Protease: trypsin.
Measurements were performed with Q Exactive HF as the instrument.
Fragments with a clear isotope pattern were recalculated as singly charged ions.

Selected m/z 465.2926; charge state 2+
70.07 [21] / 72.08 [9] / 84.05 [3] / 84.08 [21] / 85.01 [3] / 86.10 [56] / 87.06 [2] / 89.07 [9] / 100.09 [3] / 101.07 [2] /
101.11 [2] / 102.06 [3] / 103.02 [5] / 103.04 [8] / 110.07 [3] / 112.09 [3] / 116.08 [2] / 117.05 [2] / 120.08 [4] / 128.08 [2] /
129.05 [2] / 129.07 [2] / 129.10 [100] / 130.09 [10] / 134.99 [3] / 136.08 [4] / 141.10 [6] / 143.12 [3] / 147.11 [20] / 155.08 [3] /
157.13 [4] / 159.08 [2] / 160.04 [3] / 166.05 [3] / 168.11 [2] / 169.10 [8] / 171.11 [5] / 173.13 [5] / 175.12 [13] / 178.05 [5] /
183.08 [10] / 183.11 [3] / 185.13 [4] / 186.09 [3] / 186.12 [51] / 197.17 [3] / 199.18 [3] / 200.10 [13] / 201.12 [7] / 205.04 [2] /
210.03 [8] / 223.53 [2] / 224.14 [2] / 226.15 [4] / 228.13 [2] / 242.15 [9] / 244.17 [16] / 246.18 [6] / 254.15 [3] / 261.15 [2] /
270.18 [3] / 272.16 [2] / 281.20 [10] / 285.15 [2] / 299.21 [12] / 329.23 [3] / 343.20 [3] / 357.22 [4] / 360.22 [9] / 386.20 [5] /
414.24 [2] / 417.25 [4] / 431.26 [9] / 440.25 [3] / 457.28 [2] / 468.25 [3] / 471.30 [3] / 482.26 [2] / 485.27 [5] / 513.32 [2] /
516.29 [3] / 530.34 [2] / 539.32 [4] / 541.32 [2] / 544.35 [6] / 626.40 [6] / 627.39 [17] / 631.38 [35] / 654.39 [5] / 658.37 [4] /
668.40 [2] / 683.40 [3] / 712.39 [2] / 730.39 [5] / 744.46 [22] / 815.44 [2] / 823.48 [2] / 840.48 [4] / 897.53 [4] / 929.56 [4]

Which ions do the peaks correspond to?
y1 at 147.11 | y2 at 246.18 | y3 at 360.22 | y4 at 431.26 | y5 at 544.35 | y6 at 631.38 | y7 at 744.46 | b2 at 186.12 | b3 at 299.21 | y1-H2O at 129.10 | y1-NH3 at 130.09 | y3-NH3 at 343.20 | y4-NH3 at 414.24 | b2-H2O at 168.11 | b2-NH3 at 169.10 | b3-H2O at 281.20 | internal-SLA at 272.16 | imm V at 72.08 | imm K-NH3 at 84.08 | imm L/I at 86.10 | imm N at 87.06 | imm K at 101.11

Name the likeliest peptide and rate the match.
- GKISLANVK: near certain

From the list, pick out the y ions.
y1, y2, y3, y4, y5, y6 and y7.

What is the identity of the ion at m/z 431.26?
The signal at m/z 431.26 corresponds to y4, namely the last 4 residues (ANVK), charge 1+.

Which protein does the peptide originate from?
ATP-dependent RNA helicase DED1 (DED1, P06634, Saccharomyces cerevisiae), residues 293 to 301.